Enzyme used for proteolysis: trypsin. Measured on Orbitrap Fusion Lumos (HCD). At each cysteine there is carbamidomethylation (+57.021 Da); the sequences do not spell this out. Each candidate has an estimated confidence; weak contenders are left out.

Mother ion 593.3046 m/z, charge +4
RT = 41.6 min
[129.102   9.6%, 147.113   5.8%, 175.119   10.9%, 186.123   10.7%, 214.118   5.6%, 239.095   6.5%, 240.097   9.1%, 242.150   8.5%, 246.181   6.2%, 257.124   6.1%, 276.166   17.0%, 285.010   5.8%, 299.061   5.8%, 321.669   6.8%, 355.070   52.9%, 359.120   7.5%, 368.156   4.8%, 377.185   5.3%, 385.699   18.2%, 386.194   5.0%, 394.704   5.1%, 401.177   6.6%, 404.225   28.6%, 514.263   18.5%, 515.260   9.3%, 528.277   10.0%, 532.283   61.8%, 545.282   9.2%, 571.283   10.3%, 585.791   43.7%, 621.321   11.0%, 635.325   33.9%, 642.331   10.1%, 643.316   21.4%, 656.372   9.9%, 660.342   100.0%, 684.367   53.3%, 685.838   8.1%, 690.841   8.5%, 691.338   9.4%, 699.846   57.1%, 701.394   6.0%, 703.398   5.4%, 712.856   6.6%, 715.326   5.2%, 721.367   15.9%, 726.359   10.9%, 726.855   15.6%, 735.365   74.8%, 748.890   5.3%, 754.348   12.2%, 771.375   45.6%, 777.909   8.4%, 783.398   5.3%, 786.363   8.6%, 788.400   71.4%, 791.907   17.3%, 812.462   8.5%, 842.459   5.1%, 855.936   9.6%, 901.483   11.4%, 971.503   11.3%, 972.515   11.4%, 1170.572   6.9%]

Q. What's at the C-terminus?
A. Arginine [R].

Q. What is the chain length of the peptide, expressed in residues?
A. 20 residues.

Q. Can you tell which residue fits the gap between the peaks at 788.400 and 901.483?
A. The two peaks differ by 113.083; this matches leucine or isoleucine (L/I), residue mass 113.084.

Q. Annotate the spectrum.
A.
175.119 → y1
242.150 → LQ internal
257.124 → QQ internal
276.166 → y2
321.669 → y5-H2O++
359.120 → NED internal
385.699 → y6-H2O++
386.194 → y6-NH3++
394.704 → y6++
401.177 → b3
404.225 → y3
514.263 → b4
515.260 → y4-NH3
528.277 → b9++
532.283 → y4
571.283 → b5
585.791 → b10++
635.325 → b11++
642.331 → y5-H2O
643.316 → y5-NH3
656.372 → a6
660.342 → y5
684.367 → b6
690.841 → b12-H2O++
691.338 → b12-NH3++
699.846 → b12++
726.359 → b13-H2O++
726.855 → b13-NH3++
735.365 → b13++
771.375 → y6-NH3
783.398 → b14-NH3++
788.400 → y6
791.907 → b14++
812.462 → b7
855.936 → b15++
901.483 → y7
972.515 → y8
1170.572 → b10

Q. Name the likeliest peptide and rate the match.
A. DRELGLKNEDVEALQQQQTR, probability 99%

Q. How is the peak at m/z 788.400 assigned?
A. The peak at m/z 788.400 is y6: the last 6 residues (QQQQTR), charge 1+.